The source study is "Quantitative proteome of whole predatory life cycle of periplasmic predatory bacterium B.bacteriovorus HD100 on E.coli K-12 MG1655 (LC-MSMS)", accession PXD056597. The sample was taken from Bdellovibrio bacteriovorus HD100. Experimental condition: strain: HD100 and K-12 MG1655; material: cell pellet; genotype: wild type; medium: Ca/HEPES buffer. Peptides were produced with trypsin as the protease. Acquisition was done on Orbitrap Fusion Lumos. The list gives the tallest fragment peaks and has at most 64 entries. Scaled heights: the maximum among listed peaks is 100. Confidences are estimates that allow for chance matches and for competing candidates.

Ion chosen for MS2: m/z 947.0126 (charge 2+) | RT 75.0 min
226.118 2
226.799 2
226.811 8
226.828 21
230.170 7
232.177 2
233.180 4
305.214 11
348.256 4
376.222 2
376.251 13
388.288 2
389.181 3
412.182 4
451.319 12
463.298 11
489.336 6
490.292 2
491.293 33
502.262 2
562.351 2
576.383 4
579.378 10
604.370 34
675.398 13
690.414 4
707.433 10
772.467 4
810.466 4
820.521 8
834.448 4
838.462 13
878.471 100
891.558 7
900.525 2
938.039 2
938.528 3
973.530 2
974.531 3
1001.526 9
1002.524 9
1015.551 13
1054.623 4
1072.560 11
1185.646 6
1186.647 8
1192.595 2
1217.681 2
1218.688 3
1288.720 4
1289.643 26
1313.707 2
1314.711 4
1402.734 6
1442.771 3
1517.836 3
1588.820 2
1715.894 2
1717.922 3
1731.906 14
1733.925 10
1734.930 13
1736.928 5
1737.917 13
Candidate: [+304.2071]-WLPAAGDPQYITTR (0.99)
Modified residues: a TMTpro tag on the N-terminus
Formula: C81[13C]7H134N20[15N]2O24
Monoisotopic mass: 1892.0117 Da
Precursor mass error: -0.5 ppm
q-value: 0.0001
Fragment assignments:
- internal-PQ, 226.12
- intact tag, 305.21
- internal-PQY, 389.18
- internal-PAAGD, 412.18
- a1, 463.30
- y4, 490.29
- b1, 491.29
- internal-PQYI, 502.26
- a2, 576.38
- b4, 772.47
- y7, 878.47
- b6, 900.53
- b7, 1015.55
- y11, 1192.60
- y12, 1289.64
- y13, 1402.73
Probable co-eluting peptide: [+304.2071]-ALDAYYALQQK[+304.2071] (2+), giving y1 451.32, b2 489.34, y2 579.38, b4 675.40, y3 707.43, y4 820.52, b5 838.46, y5 891.56, b6 1001.53, y6 1054.62, b7 1072.56, b8 1185.65, y7 1217.68, y8 1288.72, b9 1313.71